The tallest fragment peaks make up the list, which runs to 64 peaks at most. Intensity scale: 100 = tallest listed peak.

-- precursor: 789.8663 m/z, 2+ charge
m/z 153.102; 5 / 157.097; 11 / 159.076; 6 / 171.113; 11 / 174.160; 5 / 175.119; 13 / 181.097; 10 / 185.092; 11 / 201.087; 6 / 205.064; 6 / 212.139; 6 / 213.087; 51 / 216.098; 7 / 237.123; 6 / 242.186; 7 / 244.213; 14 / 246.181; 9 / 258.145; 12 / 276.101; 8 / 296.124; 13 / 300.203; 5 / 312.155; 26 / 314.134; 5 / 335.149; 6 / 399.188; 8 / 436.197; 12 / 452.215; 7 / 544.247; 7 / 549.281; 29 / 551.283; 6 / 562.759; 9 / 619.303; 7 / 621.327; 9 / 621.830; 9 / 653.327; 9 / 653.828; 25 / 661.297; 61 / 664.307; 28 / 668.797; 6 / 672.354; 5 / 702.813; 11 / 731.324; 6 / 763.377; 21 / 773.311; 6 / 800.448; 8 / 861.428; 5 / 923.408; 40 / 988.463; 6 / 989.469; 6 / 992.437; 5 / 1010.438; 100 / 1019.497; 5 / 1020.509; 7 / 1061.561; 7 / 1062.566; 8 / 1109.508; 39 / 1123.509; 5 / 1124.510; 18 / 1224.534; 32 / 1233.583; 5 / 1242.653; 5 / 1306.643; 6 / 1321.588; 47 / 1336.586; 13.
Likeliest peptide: VGTPDVSC[Carbamidomethyl]VDLTC[Carbamidomethyl]R
Match probability: 0.99
Mods: carbamidomethylation on C8 and carbamidomethylation on C13 | Formula: C63H107N19O24S2 | Monoisotopic mass: 1577.7178 Da | Precursor mass error: +0.2 ppm | Backbone bonds with an ion: 12 of 13 | Protein's organism: Entamoeba histolytica | Order not shown by the fragments: V1-G2
What each peak is: 157.097: b2 | 159.076: int GT | 175.119: y1 | 185.092: int PD-CO | 213.087: int PD | 258.145: b3 | 296.124: int TPD-H2O | 312.155: int PDV | 314.134: int TPD | 335.149: y2 | 399.188: int PDVS | 436.197: y3 | 452.215: b5-H2O | 549.281: y4 | 551.283: b6-H2O | 661.297: y11(2+) | 664.307: y5 | 702.813: y12-H2O(2+) | 731.324: y13-H2O(2+) | 763.377: y6 | 923.408: y7 | 992.437: y8-H2O | 1010.438: y8 | 1109.508: y9 | 1224.534: y10 | 1321.588: y11

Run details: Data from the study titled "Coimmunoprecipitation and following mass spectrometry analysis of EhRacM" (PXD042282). Sample: Entamoeba histolytica HM-1:IMSS. The sample: strain: HM-1:IMSS; material: trophozoites; genotype: HA-EhRacM overexpression; treatment: DSP crosslinking; medium: BIS medium; extract: anti-HA co-immunoprecipitation eluate. The peptides result from digestion with trypsin. The mass spectrometer was Orbitrap Fusion Lumos.